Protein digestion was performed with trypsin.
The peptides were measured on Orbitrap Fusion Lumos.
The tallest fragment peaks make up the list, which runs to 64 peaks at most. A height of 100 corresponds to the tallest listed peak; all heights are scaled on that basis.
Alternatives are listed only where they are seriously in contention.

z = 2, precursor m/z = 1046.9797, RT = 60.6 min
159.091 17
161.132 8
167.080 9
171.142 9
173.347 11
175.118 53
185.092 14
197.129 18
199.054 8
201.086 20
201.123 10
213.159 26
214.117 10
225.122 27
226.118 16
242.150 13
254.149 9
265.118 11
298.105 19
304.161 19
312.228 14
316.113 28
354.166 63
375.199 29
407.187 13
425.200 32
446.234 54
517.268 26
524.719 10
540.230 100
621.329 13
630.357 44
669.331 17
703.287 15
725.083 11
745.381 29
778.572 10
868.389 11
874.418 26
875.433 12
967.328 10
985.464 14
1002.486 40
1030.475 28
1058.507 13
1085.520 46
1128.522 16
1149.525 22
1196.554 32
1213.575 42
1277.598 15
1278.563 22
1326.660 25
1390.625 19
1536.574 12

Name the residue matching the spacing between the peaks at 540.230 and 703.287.
A difference of 163.057 is observed; it matches tyrosine (Y), residue mass 163.063.

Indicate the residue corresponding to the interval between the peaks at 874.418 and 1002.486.
The residue matching the gap of 128.068 is glutamine (Q), residue mass 128.059.

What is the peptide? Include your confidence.
[Gln->pyro-Glu]-QLEADYLQM[Oxidation]QEDLAAAER, probability 0.99

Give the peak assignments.
175.118 y1 | 197.129 a2 | 201.086 internal EA | 214.117 internal AAA | 225.122 b2 | 242.150 internal LQ | 298.105 internal EAD-H2O | 304.161 y2 | 316.113 internal EAD | 354.166 b3 | 375.199 y3 | 407.187 b4-H2O | 425.200 b4 | 446.234 y4 | 517.268 y5 | 540.230 b5 | 630.357 y6 | 703.287 b6 | 745.381 y7 | 874.418 y8 | 985.464 y9-NH3 | 1002.486 y9 | 1085.520 y10-CH4SO | 1149.525 y10 | 1213.575 y11-CH4SO | 1277.598 y11 | 1326.660 y12-CH4SO

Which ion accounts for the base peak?
It is b5 at m/z 540.230: the first 5 residues (QLEAD), charge 1+.

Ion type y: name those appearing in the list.
y1, y2, y3, y4, y5, y6, y7, y8, y9, y10 and y11.